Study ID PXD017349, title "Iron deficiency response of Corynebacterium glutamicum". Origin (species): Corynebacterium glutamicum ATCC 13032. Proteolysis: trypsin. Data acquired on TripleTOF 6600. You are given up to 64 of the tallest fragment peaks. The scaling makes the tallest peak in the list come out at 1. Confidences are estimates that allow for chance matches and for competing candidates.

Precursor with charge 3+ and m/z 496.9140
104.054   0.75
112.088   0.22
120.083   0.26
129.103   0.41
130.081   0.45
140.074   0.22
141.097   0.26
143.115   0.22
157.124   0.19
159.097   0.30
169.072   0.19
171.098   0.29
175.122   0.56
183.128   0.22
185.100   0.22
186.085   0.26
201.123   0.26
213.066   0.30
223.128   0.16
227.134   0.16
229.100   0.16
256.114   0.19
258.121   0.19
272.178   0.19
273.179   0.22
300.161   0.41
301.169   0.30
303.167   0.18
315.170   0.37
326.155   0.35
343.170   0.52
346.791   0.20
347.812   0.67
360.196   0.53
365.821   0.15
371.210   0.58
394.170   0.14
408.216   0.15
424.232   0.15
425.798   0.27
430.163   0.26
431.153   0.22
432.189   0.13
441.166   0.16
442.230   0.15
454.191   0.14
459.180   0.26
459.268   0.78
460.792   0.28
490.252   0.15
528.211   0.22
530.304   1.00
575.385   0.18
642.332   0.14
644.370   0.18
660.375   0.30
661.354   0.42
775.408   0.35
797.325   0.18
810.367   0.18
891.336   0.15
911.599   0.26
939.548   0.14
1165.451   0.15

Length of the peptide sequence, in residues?
A total of 13 residues.

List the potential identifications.
1) LWAIDNDMAVGQR: 99%

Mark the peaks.
imm M 104.05; imm R-NH3 112.09; y1 175.12; a2 272.18; y3-NH3 343.17; y3 360.20; b3 371.21; y4 459.27; y5 530.30; y6 661.35; b7-H2O 810.37

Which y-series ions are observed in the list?
y1, y3, y4, y5 and y6.

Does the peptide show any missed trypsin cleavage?
None were missed.